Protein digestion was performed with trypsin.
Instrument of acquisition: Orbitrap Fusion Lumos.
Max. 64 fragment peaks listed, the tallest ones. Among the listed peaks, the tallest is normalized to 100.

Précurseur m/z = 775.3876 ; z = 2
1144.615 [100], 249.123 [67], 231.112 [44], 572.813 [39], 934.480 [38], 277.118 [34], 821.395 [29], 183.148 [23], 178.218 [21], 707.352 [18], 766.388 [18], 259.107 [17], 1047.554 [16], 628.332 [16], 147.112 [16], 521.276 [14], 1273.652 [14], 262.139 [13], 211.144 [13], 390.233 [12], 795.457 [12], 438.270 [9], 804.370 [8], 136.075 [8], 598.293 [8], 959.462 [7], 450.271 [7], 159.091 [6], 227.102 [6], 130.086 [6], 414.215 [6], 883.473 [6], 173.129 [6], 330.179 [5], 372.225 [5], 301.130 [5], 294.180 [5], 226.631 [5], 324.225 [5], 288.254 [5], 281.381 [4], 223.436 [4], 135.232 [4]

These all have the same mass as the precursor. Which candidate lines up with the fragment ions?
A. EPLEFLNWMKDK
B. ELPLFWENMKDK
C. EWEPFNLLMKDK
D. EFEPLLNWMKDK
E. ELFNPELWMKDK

It's D: EFEPLLNWMKDK. Match counts for b and y ions: 8 for A, 4 for B, 4 for C, 12 for D and 5 for E.

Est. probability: 99%
Identified fragments: y1 = 147.112 | y2 = 262.139 | y3 = 390.233 | y4 = 521.276 | y5 = 707.352 | y6 = 821.395 | y7 = 934.480 | y8 = 1047.554 | y9 = 1144.615 | y9²⁺ = 572.813 | y10 = 1273.652 | b2 = 277.118 | y1-NH3 = 130.086 | y3-H2O = 372.225 | y6-NH3 = 804.370 | y10-H2O²⁺ = 628.332 | b2-H2O = 259.107 | b5-H2O = 598.293 | a2 = 249.123 | precursor-H2O²⁺ = 766.388 | int PL-CO = 183.148 | int PL = 211.144 | int EP = 227.102 | int NW = 301.130 | int PLL = 324.225 | int LNW = 414.215 | int PLLN = 438.270 | imm W = 159.091